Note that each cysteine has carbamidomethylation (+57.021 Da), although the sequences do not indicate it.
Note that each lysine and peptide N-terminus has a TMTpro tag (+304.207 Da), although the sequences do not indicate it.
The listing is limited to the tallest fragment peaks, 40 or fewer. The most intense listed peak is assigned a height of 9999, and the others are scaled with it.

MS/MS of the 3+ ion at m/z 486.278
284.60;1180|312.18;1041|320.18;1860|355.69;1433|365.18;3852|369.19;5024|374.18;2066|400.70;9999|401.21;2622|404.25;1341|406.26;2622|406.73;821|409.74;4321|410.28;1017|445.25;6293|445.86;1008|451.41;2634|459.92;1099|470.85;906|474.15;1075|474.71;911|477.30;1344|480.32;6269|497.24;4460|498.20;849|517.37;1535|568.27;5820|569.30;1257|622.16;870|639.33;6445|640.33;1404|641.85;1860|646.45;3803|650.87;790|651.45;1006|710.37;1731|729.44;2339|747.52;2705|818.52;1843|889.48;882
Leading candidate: VLETAAAQGHR
How sure: 0.99
Other contenders: nothing close
PTMs: only the fixed ones; Molecular formula: C56[13C]7H106N18[15N]2O19; Calculated mass: 1455.8119 Da; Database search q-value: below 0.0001; Taxon: Streptomyces formicae; Precursor neutral mass: 1455.812 Da; Order not fixed by the main ion series: none
Peaks accounted for: 400.70 is b5-H2O++, 639.33 is y6, 445.25 is b6++, 480.32 is parent-H2O+++, 568.27 is y5, 369.19 is y3, 497.24 is y4, 409.74 is b5++, 646.45 is b3, 747.52 is b4, 406.26 is y8++, 729.44 is b4-H2O, 320.18 is y6++, 641.85 is b10++, 818.52 is b5, 710.37 is y7, 517.37 is b2, 355.69 is y7++, 640.33 is y6 isotope, 404.25 is b1, 569.30 is y5 isotope, 284.60 is y5++, 312.18 is y2, 470.85 is y9++, 889.48 is b6, 498.20 is y4 isotope

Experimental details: Taxonomy: Streptomyces formicae. Experimental condition: material: whole-cell biomass; medium: SFM agar; time: 5 days growth. Proteolysis: trypsin. These are CID spectra acquired on Orbitrap Eclipse. Fragment tolerance: 0.5 m/z.